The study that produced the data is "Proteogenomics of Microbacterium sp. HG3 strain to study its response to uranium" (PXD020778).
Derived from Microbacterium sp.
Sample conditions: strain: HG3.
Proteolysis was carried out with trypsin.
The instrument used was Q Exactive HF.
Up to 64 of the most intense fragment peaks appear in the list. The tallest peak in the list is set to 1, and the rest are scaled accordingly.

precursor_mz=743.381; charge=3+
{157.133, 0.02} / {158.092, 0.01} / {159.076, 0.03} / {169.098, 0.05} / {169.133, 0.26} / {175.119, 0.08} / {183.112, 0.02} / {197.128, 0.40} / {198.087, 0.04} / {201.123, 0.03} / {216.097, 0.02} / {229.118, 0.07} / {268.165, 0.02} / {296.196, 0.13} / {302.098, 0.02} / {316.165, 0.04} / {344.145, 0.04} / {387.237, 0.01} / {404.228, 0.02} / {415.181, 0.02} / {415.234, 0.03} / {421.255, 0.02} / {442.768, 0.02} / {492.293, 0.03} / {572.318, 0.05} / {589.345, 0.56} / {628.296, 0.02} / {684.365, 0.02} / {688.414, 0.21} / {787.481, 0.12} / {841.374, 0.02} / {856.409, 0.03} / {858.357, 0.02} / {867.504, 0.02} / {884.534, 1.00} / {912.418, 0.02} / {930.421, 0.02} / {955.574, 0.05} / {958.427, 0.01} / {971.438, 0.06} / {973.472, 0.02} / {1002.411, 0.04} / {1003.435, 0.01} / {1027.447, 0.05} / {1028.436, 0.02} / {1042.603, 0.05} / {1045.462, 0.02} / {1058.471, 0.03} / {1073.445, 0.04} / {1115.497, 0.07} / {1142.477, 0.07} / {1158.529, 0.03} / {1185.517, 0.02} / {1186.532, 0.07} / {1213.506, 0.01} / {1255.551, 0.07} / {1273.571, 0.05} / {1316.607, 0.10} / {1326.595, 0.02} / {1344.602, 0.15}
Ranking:
1. IDDALRGDDSGASAPVVPAFVR | 99%
Mods: none | Theoretical neutral mass: 2227.1233 Da | Share of listed intensity explained: 90% | Measured neutral mass: 2227.121 Da
Marked peaks: 158.092 = y1-NH3, 159.076 = internal AS, 169.098 = internal AP, 169.133 = internal PV-CO, 175.119 = y1, 197.128 = internal PV, 198.087 = internal SGA-H2O, 201.123 = a2, 216.097 = internal SGA, 229.118 = b2, 268.165 = internal APV, 296.196 = internal PVV, 302.098 = internal DDA, 316.165 = internal PAF, 344.145 = b3, 404.228 = y3-NH3, 415.181 = b4, 415.234 = internal VPAF, 421.255 = y3, 442.768 = y8++, 492.293 = y4, 572.318 = y5-NH3, 589.345 = y5, 684.365 = b6, 688.414 = y6, 787.481 = y7, 856.409 = b8, 867.504 = y8-NH3, 884.534 = y8, 955.574 = y9, 971.438 = b9, 1042.603 = y10, 1058.471 = b10, 1115.497 = b11, 1158.529 = a12, 1186.532 = b12, 1255.551 = b13-H2O, 1273.571 = b13, 1316.607 = a14, 1326.595 = b14-H2O, 1344.602 = b14